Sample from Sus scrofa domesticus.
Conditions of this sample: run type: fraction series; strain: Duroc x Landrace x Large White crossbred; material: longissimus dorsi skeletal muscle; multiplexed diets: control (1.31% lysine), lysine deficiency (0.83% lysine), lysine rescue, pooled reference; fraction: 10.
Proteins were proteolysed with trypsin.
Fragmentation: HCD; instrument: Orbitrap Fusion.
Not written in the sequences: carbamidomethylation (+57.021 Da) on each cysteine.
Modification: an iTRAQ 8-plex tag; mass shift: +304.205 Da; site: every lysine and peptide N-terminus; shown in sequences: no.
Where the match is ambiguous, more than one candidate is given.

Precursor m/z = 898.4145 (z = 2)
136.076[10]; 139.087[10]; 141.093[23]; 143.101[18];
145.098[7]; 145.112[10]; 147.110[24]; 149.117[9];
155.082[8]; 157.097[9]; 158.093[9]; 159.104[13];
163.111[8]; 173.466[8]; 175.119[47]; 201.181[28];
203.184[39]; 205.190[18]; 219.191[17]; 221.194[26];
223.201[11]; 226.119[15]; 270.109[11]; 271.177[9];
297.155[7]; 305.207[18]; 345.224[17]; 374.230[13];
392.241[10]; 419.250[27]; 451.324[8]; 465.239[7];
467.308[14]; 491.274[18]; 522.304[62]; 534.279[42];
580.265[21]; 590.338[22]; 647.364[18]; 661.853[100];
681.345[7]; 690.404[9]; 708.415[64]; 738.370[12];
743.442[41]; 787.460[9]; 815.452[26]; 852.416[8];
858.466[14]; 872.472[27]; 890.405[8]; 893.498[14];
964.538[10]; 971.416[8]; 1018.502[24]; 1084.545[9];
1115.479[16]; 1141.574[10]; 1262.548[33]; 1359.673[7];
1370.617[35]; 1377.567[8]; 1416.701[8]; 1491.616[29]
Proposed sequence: NDFGSSSCDAYLR (0.99)
Formula: C68[13C]7H114N21[15N]O27S | Calculated mass: 1794.8150 Da | Precursor error: -0.3 ppm | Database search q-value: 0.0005 | Measured neutral mass: 1794.814 Da | Termini: one end was not made by the enzyme | Order not fixed by the main ion series: S6-D9, A10-L12
Assignments: 136.076 Y immonium, 158.093 y1-NH3, 175.119 y1, 271.177 y2-NH3, 419.250 b1, 522.304 y4, 534.279 b2, 681.345 b3, 738.370 b4, 971.416 y8, 1115.479 y10, 1262.548 y11, 1377.567 y12, 1491.616 b11-NH3